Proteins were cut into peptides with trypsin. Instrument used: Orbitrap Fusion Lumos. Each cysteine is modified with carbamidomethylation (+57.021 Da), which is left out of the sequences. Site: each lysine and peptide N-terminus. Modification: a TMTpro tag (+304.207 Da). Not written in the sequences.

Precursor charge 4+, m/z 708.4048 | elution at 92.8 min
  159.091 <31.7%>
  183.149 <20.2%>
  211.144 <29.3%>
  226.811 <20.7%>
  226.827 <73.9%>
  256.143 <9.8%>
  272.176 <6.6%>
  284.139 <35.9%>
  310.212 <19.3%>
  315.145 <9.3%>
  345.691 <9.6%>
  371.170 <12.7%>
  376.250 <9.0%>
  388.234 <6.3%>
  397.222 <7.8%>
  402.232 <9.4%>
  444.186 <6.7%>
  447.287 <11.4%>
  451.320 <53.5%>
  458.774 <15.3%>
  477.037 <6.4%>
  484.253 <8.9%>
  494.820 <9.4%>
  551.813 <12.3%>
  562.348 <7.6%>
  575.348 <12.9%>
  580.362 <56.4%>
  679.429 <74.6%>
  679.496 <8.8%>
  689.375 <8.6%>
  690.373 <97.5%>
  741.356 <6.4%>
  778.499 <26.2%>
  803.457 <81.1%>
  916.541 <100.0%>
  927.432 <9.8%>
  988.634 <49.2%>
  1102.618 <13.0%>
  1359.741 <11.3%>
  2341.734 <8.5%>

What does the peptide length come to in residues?
It has 19 residues.

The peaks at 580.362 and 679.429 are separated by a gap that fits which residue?
Gap 99.067: valine (V), residue mass 99.068.

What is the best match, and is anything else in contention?
AAQDIIWQESPWIPLVVEK 99%

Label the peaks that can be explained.
451.320 y1, 580.362 y2, 679.429 y3, 778.499 y4, 988.634 y6, 494.820 y6++, 376.250 b1, 447.287 b2, 575.348 b3, 690.373 b4, 803.457 b5, 916.541 b6, 1102.618 b7, 562.348 y2-H2O, 183.149 int(IP-CO), 211.144 int(IP), 256.143 int(PW-CO), 284.139 int(PW), 310.212 int(PLV), 315.145 int(WQ), 371.170 int(SPW), 397.222 int(PWI), 444.186 int(WQE), 484.253 int(SPWI), 159.091 immonium W

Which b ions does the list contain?
b1, b2, b3, b4, b5, b6 and b7.